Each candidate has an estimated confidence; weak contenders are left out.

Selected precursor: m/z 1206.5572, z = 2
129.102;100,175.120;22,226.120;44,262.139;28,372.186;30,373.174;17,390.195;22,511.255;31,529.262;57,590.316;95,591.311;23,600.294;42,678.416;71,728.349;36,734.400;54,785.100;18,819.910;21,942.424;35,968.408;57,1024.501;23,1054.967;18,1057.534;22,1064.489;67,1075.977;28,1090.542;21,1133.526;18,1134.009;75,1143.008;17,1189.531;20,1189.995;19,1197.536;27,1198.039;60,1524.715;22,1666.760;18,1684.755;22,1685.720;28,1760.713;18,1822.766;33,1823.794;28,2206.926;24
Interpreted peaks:
m/z 262.139: y2
m/z 390.195: y3
m/z 590.316: y5
m/z 1024.501: y8
m/z 1524.715: y13
m/z 1684.755: y14
m/z 942.424: y16 2+
m/z 529.262: b5
m/z 600.294: b6
m/z 728.349: b7
m/z 1822.766: b16
m/z 1075.977: b19 2+
m/z 1133.526: b20 2+
m/z 129.102: y1-H2O
m/z 372.186: y3-H2O
m/z 373.174: y3-NH3
m/z 1666.760: y14-H2O
m/z 1054.967: y18-H2O 2+
m/z 511.255: b5-H2O
m/z 1197.536: precursor-H2O 2+
m/z 1198.039: precursor-NH3 2+
Peptide candidates:
  LGDKDAQC(+57.02)SGLQDRYDSLQDK [0.90]
PTMs: carbamidomethylation on C8; Molecular formula: C98H158N30O39S; Calculated monoisotopic mass: 2411.1023 Da; Matched intensity: 54%; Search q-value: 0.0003; Protein match: Leucine-rich repeat-containing protein DDB_G0290503 isoform X1 (LOC106569441, A0ABM3CUI0); Organism: Salmo salar; Neutral mass: 2411.100 Da; Residues the ladder does not order: L1-D5, S9-D13, R14-D16, S17-L18

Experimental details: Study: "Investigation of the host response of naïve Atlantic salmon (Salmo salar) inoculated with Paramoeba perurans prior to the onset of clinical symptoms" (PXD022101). Sample organism: Salmo salar. The sample: material: blood serum. The peptides result from digestion with trypsin. Data were collected with HCD fragmentation on Q Exactive.